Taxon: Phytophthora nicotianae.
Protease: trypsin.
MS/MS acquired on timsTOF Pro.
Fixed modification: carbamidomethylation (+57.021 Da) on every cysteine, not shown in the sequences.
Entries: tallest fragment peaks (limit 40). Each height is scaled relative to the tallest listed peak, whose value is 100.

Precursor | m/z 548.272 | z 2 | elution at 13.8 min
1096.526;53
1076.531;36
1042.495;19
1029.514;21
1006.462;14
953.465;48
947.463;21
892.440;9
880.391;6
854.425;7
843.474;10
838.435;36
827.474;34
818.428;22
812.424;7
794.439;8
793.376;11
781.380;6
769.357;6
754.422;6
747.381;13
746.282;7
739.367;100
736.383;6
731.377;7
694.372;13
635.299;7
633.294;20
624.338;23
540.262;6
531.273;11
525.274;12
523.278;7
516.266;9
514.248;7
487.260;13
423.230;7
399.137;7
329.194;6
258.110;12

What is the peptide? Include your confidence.
  AADVDTTFAGK (0.99)

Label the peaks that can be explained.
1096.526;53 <unknown>
1076.531;36 <unknown>
1042.495;19 <unknown>
1029.514;21 <unknown>
1006.462;14 <unknown>
953.465;48 <y9>
947.463;21 <unknown>
892.440;9 <unknown>
880.391;6 <unknown>
854.425;7 <unknown>
843.474;10 <unknown>
838.435;36 <y8>
827.474;34 <unknown>
818.428;22 <unknown>
812.424;7 <unknown>
794.439;8 <unknown>
793.376;11 <unknown>
781.380;6 <unknown>
769.357;6 <unknown>
754.422;6 <unknown>
747.381;13 <unknown>
746.282;7 <unknown>
739.367;100 <y7>
736.383;6 <unknown>
731.377;7 <unknown>
694.372;13 <unknown>
635.299;7 <unknown>
633.294;20 <unknown>
624.338;23 <y6>
540.262;6 <unknown>
531.273;11 <unknown>
525.274;12 <unknown>
523.278;7 <unknown>
516.266;9 <unknown>
514.248;7 <unknown>
487.260;13 <unknown>
423.230;7 <unknown>
399.137;7 <unknown>
329.194;6 <unknown>
258.110;12 <b3>

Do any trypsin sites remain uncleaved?
Zero missed sites.